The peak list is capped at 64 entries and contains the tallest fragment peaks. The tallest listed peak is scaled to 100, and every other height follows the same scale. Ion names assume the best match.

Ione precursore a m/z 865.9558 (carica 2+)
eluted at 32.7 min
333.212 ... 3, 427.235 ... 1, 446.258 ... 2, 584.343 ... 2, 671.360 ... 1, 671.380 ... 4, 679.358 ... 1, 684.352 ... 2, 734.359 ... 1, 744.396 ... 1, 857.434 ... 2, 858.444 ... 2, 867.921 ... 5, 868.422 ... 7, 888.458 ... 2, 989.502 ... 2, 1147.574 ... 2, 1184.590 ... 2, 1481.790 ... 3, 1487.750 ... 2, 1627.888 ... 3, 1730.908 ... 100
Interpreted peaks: 333.212 -> y3, 888.458 -> y8, 989.502 -> y9, 1147.574 -> y11, 744.396 -> y14^2, 584.343 -> b5, 671.380 -> b6, 1184.590 -> b11, 734.359 -> b14-H2O^2, 857.434 -> prec-NH3^2, 1730.908 -> prec
Top candidate: KDLNLSATFGHDVSVK [high, 90%]
Modified residues: none | Theoretical neutral mass: 1729.8999 Da | Bond coverage: 7 of 15 | Species: Caulobacter vibrioides

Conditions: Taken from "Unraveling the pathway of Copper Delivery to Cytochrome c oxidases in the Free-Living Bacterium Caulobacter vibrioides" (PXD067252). The biological source of the sample is Caulobacter vibrioides NA1000. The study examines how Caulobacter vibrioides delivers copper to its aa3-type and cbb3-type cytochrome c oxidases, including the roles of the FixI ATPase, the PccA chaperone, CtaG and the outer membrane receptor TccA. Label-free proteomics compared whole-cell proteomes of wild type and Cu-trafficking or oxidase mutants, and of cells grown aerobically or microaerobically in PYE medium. Sample conditions: strain: NA1000; material: whole cells. Enzymatic digestion was performed using trypsin. Mass spectrometer: timsTOF Pro.